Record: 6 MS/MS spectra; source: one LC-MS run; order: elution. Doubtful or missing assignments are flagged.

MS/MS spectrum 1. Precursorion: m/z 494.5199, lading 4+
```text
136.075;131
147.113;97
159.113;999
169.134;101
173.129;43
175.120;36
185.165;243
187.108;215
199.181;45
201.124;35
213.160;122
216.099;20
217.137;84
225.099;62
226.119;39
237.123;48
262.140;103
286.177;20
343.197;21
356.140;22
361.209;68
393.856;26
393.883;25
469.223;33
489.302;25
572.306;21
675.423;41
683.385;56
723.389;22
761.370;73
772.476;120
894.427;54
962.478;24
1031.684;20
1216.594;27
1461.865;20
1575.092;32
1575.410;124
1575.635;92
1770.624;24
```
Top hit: SVVLMSHLGRPDGHKVDK
Probability correct: 90%
Peak identities: [(159.113, "a2"), (185.165, "int(VL-CO)"), (187.108, "b2"), (213.160, "int(VL)"), (262.140, "y2"), (147.113, "y1"), (361.209, "y3"), (225.099, "int(SH)"), (683.385, "y6"), (469.223, "int(LMSH)"), (489.302, "y4"), (723.389, "y13(2+)"), (356.140, "int(MSH)"), (343.197, "y3-H2O"), (286.177, "b3")]

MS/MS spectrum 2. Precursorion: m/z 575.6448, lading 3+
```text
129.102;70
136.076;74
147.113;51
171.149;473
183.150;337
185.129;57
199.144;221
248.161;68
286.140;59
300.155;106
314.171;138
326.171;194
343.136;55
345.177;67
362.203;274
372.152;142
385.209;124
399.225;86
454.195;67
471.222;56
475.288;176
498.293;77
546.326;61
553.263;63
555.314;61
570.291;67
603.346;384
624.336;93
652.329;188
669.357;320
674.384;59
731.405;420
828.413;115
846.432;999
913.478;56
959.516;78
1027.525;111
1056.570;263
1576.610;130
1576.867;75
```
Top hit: VVDALGNPIDGAGAINTK
Probability correct: 99%
Peak identities: [(846.432, "y9"), (171.149, "a2"), (731.405, "y8"), (603.346, "y6"), (669.357, "b7"), (362.203, "y3"), (1056.570, "y11"), (199.144, "b2"), (326.171, "int(PID)"), (652.329, "b7-NH3"), (475.288, "y4"), (314.171, "b3"), (385.209, "b4"), (300.155, "int(DAL)"), (399.225, "int(VDAL)"), (959.516, "y10"), (498.293, "b5"), (129.102, "y1-H2O"), (248.161, "y2"), (345.177, "y3-NH3"), (555.314, "b6"), (546.326, "y5"), (286.140, "int(VDA)"), (674.384, "y7"), (185.129, "int(AL)"), (147.113, "y1")]

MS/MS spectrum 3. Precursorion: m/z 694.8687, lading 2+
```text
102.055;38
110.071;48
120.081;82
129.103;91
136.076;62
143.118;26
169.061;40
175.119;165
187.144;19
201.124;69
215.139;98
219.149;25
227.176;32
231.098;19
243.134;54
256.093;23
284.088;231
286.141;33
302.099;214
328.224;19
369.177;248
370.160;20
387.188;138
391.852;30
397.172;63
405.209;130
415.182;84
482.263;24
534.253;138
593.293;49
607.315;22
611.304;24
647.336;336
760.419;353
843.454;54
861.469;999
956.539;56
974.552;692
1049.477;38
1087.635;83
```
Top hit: EGDILTLLETER
Probability correct: 99%
Peak identities: [(861.469, "y7"), (974.552, "y8"), (760.419, "y6"), (647.336, "y5"), (284.088, "b3-H2O"), (302.099, "b3"), (175.119, "y1"), (534.253, "y4"), (387.188, "a4"), (405.209, "y3"), (215.139, "int(LT)"), (415.182, "b4"), (1087.635, "y9"), (397.172, "b4-H2O"), (956.539, "y8-H2O"), (243.134, "int(LE)"), (843.454, "y7-H2O"), (169.061, "b2-H2O"), (102.055, "a1"), (286.141, "int(GDI)"), (227.176, "int(IL)"), (611.304, "b6-H2O"), (187.144, "int(LT-CO)"), (328.224, "int(ILT)"), (231.098, "int(ET)")]

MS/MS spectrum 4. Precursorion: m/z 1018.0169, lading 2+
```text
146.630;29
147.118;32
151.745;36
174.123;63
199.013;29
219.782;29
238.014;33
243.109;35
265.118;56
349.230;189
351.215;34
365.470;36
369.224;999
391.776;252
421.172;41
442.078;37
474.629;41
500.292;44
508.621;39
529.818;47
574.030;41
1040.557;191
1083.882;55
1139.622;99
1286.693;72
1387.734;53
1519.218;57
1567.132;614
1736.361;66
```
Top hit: YEQNLTFVGVVGMLDPPR
Probability correct: 90%
Peak identities: [(369.224, "y3"), (1040.557, "y10"), (1139.622, "y11"), (1286.693, "y12"), (265.118, "a2"), (1387.734, "y13"), (421.172, "b3"), (243.109, "int(QN)"), (351.215, "y3-H2O")]

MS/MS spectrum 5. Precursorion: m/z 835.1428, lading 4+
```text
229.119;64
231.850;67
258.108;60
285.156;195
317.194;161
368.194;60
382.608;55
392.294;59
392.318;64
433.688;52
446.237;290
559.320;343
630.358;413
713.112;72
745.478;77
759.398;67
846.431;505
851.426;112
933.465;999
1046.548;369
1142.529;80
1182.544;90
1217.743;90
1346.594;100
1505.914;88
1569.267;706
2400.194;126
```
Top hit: ANVEEFPLC[Carbamidomethyl]VHMISDEYEQLSSEALEAAR
Probability correct: 90%
Peak identities: [(933.465, "y9"), (846.431, "y8"), (630.358, "y6"), (1046.548, "y10"), (559.320, "y5"), (446.237, "y4"), (285.156, "b3"), (317.194, "y3"), (1142.529, "b10-NH3"), (759.398, "y7"), (229.119, "int(VE)"), (258.108, "int(EQ)")]

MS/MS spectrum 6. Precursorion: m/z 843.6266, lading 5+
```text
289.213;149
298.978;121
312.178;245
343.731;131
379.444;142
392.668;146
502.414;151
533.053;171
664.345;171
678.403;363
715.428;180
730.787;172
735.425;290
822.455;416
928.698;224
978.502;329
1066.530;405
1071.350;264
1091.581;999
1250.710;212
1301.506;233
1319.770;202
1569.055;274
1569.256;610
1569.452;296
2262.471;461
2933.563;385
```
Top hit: KYSVWIGGSILASLSTFQQM[Oxidation]WISKQEYDESGPGIVHR
Probability correct: 60%
Peak identities: [(1091.581, "b10"), (822.455, "y8"), (1066.530, "y10"), (678.403, "y6"), (978.502, "b9"), (735.425, "y7"), (312.178, "y2"), (664.345, "b5")]

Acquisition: This sample is of Schistosoma mansoni origin. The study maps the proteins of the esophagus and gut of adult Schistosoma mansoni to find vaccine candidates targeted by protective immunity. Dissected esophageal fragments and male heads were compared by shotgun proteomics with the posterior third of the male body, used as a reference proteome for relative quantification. The sample: material: esophageal fragment; time: adult, 45 days after mouse infection. Digestion enzyme: trypsin.